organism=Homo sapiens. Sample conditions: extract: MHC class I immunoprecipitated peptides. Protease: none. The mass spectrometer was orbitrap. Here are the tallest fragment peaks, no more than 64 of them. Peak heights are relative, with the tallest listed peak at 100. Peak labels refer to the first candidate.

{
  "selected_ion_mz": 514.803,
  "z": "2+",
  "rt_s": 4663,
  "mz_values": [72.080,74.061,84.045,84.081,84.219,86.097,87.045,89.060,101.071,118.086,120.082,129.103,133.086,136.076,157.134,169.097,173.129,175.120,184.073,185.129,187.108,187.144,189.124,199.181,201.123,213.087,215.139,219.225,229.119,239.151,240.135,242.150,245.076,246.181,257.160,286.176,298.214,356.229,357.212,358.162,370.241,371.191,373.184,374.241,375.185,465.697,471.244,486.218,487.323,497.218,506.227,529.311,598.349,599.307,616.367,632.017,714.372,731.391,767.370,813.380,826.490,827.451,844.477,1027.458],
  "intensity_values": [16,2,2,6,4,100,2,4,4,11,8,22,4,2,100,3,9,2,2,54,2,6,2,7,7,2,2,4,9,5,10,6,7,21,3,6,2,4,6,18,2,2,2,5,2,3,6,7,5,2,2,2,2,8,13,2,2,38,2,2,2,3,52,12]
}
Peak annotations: 118.086 -> y1+, 246.181 -> y2+, 374.241 -> y3+, 487.323 -> y4+, 616.367 -> y5+, 731.391 -> y6+, 844.477 -> y7+, 185.129 -> b2+, 298.214 -> b3+, 356.229 -> y3-H2O+, 357.212 -> y3-NH3+, 714.372 -> y6-NH3+, 827.451 -> y7-NH3+, 157.134 -> a2+, 201.123 -> internal LD-CO, 229.119 -> internal LD, 242.150 -> internal LQ, 245.076 -> internal DE, 257.160 -> internal QK, 358.162 -> internal LDE, 371.191 -> internal ELQ, 471.244 -> internal LLDE, 486.218 -> internal DELQ, 72.080 -> V immonium, 84.045 -> E-H2O immonium, 84.081 -> K-NH3 immonium, 86.097 -> L/I immonium, 101.071 -> Q immonium
Best candidate: ALLDELQKV (prob. 0.99)
Chemical formula: C46H81N11O15; Monoisotopic mass: 1027.5914 Da; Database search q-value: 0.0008; Source protein: WD repeat-containing protein 81 (WDR81, Q562E7); Position in protein: 1471-1479; Taxon: Homo sapiens; Order taken from the database: A1-L2